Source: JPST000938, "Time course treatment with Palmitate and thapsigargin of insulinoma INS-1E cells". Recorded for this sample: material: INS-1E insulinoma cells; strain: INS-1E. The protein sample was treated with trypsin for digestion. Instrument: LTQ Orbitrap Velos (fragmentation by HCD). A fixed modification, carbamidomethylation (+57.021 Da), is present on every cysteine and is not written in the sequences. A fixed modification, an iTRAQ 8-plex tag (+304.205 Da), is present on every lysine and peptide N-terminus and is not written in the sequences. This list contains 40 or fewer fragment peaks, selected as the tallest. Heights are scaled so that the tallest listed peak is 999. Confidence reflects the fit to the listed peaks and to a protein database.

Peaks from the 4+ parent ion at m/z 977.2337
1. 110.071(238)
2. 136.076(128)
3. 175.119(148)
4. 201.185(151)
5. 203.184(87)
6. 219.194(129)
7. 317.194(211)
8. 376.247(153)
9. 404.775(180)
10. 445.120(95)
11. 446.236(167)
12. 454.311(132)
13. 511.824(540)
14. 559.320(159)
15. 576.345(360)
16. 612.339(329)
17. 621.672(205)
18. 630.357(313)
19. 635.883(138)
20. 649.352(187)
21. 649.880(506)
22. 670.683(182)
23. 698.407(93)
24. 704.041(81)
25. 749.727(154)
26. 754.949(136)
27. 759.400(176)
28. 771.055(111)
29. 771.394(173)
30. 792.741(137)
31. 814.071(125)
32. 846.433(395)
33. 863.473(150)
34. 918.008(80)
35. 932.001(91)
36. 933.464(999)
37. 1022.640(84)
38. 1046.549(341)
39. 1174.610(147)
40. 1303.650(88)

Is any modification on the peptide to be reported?
Yes, specifically oxidation on M12.

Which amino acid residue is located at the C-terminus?
That is arginine (R).

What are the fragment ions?
175.119 -> y1, 317.194 -> y3, 446.236 -> y4, 559.320 -> y5, 630.357 -> y6, 759.400 -> y7, 846.433 -> y8, 933.464 -> y9, 1046.549 -> y10, 1174.610 -> y11, 1303.650 -> y12, 376.247 -> b1, 404.775 -> b2(2+), 454.311 -> b3(2+), 1022.640 -> b4, 511.824 -> b4(2+), 576.345 -> b5(2+), 649.880 -> b6(2+), 698.407 -> b7(2+), 754.949 -> b8(2+), 863.473 -> b10(2+), 932.001 -> b11(2+), 621.672 -> b11(3+), 670.683 -> b12(3+), 771.055 -> b15(3+), 814.071 -> b16(3+), 612.339 -> y6-18, 110.071 -> H immonium, 136.076 -> Y immonium, 771.394 -> b15(3+) M+1

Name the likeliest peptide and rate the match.
AKVDEFPLCGHM(ox)VSDEYEQLSSEALEAAR
Estimated probability: 99%